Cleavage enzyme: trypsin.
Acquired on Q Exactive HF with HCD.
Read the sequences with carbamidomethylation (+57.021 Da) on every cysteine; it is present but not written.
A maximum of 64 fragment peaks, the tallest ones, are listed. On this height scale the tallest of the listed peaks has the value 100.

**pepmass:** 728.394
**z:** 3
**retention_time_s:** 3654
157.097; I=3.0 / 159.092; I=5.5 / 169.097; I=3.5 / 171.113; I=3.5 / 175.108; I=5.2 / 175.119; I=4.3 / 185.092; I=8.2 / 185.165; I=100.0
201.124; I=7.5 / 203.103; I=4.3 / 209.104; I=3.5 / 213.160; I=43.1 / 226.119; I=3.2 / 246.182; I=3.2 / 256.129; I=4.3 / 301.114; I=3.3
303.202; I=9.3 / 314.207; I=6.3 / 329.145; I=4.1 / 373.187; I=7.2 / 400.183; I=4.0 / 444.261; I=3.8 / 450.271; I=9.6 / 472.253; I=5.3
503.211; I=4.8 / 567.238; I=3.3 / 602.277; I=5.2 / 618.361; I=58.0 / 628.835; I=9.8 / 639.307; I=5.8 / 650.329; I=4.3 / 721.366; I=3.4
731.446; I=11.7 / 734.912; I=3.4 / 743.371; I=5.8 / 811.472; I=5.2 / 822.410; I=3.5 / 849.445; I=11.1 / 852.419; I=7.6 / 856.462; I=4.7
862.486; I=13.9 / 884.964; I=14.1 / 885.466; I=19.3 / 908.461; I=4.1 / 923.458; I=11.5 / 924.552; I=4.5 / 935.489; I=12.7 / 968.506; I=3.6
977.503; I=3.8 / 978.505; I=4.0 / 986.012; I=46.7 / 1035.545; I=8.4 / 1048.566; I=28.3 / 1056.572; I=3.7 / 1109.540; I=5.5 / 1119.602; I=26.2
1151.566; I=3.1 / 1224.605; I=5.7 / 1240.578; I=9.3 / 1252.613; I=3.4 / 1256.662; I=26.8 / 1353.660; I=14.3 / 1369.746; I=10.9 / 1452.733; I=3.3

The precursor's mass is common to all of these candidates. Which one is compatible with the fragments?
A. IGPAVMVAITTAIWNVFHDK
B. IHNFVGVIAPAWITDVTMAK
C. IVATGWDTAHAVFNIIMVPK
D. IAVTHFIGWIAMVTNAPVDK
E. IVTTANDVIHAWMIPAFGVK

E, which is IVTTANDVIHAWMIPAFGVK. Count of matched b and y ions: 2 for A, 1 for B, 4 for C, 1 for D and 20 for E.

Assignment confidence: 0.99
Peak labels:
157.097  internal GV
159.092  imm W
169.097  internal PA
175.108  internal TT-CO
185.092  internal TT-H2O
185.165  a2+
201.124  internal VT
203.103  internal TT
209.104  internal HA
213.160  b2+
246.182  y2+
301.114  internal AND
303.202  y3+
314.207  b3+
329.145  internal NDV
373.187  internal PAFG
400.183  internal ANDV
450.271  y4+
472.253  internal PAFGV
618.361  y6+
628.835  y11++
731.446  y7+
734.912  y13++
849.445  y15++
862.486  y8+
884.964  y16++
885.466  y16++ 13C
935.489  y17++
977.503  y18-NH3++
986.012  y18++
1035.545  y19++
1048.566  y9+
1119.602  y10+
1256.662  y11+
1369.746  y12+
1452.733  b13+